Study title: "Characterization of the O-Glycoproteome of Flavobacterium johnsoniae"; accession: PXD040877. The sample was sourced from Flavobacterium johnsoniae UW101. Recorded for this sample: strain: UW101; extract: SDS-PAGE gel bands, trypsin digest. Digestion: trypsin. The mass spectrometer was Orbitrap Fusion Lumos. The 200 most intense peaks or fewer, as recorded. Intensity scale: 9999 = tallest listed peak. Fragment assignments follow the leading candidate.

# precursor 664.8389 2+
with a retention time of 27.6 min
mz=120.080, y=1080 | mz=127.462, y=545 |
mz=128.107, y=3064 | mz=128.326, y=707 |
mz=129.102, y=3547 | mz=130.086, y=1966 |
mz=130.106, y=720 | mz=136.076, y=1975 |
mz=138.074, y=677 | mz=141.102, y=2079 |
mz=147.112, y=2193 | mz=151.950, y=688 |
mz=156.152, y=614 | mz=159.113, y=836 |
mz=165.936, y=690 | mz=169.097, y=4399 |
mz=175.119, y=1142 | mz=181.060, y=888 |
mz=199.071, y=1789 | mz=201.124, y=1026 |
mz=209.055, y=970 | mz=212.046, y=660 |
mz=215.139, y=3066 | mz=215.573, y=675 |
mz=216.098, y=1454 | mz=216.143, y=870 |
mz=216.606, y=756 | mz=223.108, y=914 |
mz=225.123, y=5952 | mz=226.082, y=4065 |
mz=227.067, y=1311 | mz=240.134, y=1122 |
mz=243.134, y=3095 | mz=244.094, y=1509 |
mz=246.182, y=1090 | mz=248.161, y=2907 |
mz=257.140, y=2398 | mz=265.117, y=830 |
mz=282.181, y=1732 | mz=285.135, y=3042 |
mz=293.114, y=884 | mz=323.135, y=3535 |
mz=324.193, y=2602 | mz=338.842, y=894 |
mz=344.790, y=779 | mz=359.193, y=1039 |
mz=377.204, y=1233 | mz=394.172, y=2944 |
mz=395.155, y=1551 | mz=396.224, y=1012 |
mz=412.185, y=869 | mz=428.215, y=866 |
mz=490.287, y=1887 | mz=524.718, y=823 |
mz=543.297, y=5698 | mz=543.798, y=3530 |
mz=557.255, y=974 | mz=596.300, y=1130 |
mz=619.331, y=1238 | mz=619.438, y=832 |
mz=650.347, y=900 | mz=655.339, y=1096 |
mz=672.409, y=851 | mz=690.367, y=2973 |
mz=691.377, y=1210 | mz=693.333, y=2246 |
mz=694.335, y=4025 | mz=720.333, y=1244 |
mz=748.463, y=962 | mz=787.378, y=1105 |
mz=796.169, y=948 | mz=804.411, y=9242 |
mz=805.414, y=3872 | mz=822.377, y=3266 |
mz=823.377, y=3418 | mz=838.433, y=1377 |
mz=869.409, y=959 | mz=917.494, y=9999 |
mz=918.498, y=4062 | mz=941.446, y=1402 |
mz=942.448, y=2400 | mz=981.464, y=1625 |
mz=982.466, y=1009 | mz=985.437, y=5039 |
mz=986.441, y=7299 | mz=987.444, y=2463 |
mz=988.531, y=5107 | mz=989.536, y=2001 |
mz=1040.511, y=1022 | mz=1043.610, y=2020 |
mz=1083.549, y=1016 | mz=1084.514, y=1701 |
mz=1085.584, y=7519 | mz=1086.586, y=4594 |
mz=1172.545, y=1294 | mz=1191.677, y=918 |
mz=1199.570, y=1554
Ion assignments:
y1-H2O	129.102
y1-NH3	130.086
y1-H2O M+1	130.106
internal PA-CO	141.102
y1	147.112
internal PA	169.097
internal EL-CO	215.139
a2	216.098
internal EL-CO M+1	216.143
internal EL-H2O	225.123
b2-H2O	226.082
b2-NH3	227.067
internal EL	243.134
b2	244.094
y2	248.161
internal PAL	282.181
b3-H2O	323.135
y3-H2O	359.193
y3	377.204
b4-H2O	394.172
b4-NH3	395.155
internal NPAL	396.224
b4	412.185
internal LNAE	428.215
y4	490.287
y10^2	543.297
y10^2 M+1	543.798
internal PALNAE	596.300
y5	619.331
y6	690.367
y6 M+1	691.377
y7-NH3	787.378
y7	804.411
y7 M+1	805.414
y8	917.494
y8 M+1	918.498
y9	988.531
y9 M+1	989.536
y10	1085.584
y10 M+1	1086.586
Likeliest peptide: ENPALNAELETK
Match confidence: firm, 99%
Monoisotopic mass: 1327.6620 Da
Source protein: Peptidase family M14-like protein (Fjoh_2612, A5FGM7)
Location: 526-537
Species: Flavobacterium johnsoniae
Stretches of unproven order: E1-N2